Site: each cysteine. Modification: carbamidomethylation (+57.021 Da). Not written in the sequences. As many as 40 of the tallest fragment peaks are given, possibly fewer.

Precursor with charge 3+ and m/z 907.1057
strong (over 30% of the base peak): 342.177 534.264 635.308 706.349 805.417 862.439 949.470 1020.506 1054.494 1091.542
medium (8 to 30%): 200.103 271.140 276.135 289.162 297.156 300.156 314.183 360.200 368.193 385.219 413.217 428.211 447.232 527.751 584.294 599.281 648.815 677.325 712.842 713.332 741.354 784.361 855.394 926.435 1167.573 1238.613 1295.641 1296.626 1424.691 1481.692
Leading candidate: AGAAAAGEGQAAQLEGAGFAASGVATSSAGGR
Certainty: almost certain, 99%
Modified residues: none; Formula: C111H179N37O43; Calculated monoisotopic mass: 2718.2957 Da; Precursor error: -0.2 ppm; Cleavages seen: 24 of 31; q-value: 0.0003; Protein: Mitochondrial ribosomal protein S17 (CHLRE_07g337800v5, A0A2K3DKB4)
Ion assignments: 200.10 b3+ | 271.14 b4+ | 276.14 internal AGF | 289.16 y3+ | 300.16 internal LEG | 314.18 a5+ | 342.18 b5+ | 360.20 y4+ | 385.22 a6+ | 413.22 b6+ | 428.21 internal QLEG | 447.23 y5+ | 534.26 y6+ | 599.28 b8+ | 635.31 y7+ | 706.35 y8+ | 784.36 b10+ | 805.42 y9+ | 855.39 b11+ | 862.44 y10+ | 926.44 b12+ | 949.47 y11+ | 1020.51 y12+ | 1054.49 b13+ | 1091.54 y13+ | 1167.57 b14+ | 1238.61 y14+ | 1295.64 y15+ | 1296.63 b15+ | 1424.69 b17+ | 1481.69 b18+

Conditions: Organism: Chlamydomonas reinhardtii. The proteins had been digested by trypsin. The instrument was Q Exactive.